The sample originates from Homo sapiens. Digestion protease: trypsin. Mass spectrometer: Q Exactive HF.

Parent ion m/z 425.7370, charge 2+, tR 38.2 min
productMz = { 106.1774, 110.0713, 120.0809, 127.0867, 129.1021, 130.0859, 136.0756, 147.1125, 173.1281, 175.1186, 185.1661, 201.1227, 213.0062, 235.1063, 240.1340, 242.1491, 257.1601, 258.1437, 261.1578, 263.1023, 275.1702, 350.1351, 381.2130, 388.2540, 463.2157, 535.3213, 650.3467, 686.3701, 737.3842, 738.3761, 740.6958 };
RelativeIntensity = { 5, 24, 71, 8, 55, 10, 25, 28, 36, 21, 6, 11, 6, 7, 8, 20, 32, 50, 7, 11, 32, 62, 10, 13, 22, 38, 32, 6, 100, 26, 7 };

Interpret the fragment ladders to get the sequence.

Precursor m/z 425.7370 at 2+ works out to 849.459 Da neutral mass.

The y series is read from the C-terminus and starts from water plus a proton (19.018):
y1 147.1125: +128.0947 = K
y2 275.1702: +128.0577 = Q
y3 388.2540: +113.0838 = L/I
y4 535.3213: +147.0673 = F
y5 650.3467: +115.0254 = D
y6 737.3842: +87.0375 = S
MH+ minus the last y ion: 113.08 = L/I

b series, N-terminal residue first, counted from a proton (1.007):
b2 201.1227: +200.1154 = possibly L/I + S, or T + V (order not shown)
b4 463.2157: +262.0930 = possibly D + F, or M + M (order not shown)
Delta (MH+ - H2O - last b): 369.24 = a gap of unknown composition

Matched peptide: ISDFLQK. Calculated mass: 849.460 Da. The mass differences alone cannot distinguish L from I.

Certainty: 99%
Identified fragments: 120.0809 [Imm-F] | 129.1021 [y1-18] | 130.0859 [y1-17] | 147.1125 [y1] | 173.1281 [a2] | 201.1227 [b2] | 235.1063 [int DF-28] | 242.1491 [int LQ] | 257.1601 [y2-18] | 258.1437 [y2-17] | 261.1578 [int FL] | 263.1023 [int DF] | 275.1702 [y2] | 350.1351 [int SDF] | 388.2540 [y3] | 463.2157 [b4] | 535.3213 [y4] | 650.3467 [y5] | 737.3842 [y6]